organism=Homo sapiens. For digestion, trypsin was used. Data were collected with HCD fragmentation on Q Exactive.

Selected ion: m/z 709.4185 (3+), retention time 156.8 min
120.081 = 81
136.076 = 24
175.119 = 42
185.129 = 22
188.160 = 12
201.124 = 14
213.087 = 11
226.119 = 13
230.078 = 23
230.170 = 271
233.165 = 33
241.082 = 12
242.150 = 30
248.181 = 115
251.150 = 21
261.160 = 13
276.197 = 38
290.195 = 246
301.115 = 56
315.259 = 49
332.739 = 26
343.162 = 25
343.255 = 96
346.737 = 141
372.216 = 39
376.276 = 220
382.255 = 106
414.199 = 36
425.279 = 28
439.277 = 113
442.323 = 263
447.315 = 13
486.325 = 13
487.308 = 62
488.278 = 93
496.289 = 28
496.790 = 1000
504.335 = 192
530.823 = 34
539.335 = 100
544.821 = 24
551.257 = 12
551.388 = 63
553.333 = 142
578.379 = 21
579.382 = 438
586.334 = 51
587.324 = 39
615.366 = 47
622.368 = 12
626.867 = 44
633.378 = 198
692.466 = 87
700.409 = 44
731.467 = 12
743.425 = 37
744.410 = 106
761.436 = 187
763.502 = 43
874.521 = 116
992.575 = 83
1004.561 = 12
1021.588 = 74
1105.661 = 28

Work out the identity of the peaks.
m/z 376.276: y1
m/z 504.335: y2
m/z 633.378: y3
m/z 761.436: y4
m/z 874.521: y5
m/z 1021.588: y6
m/z 343.255: b1
m/z 442.323: b2
m/z 579.382: b3
m/z 290.195: b3²⁺
m/z 692.466: b4
m/z 346.737: b4²⁺
m/z 763.502: b5
m/z 382.255: b5²⁺
m/z 439.277: b6²⁺
m/z 992.575: b7
m/z 496.790: b7²⁺
m/z 1105.661: b8
m/z 553.333: b8²⁺
m/z 626.867: b9²⁺
m/z 486.325: y2-H2O
m/z 487.308: y2-NH3
m/z 615.366: y3-H2O
m/z 743.425: y4-H2O
m/z 744.410: y4-NH3
m/z 372.216: y4-H2O²⁺
m/z 1004.561: y6-NH3
m/z 488.278: b7-NH3²⁺
m/z 544.821: b8-NH3²⁺
m/z 315.259: a1
m/z 551.388: a3
m/z 185.129: int(IA)
m/z 230.078: int(ND)
m/z 233.165: int(LF-CO)
m/z 242.150: int(LQ)
m/z 251.150: int(HI)
m/z 261.160: int(LF)
m/z 301.115: int(AND)
m/z 343.162: int(NDL)
m/z 414.199: int(IAND)
m/z 120.081: imm F
m/z 230.170: cleaved tag

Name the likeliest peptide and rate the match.
(+229.16)-IVHIANDLFLQEQK(+229.16) (confident)

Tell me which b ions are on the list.
b1, b2, b3, b4, b5, b6, b7, b8 and b9.

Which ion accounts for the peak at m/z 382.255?
The ion at m/z 382.255 is b5²⁺, corresponding to the first 5 residues (IVHIA), charge 2+.

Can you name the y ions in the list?
y1, y2, y3, y4, y5 and y6.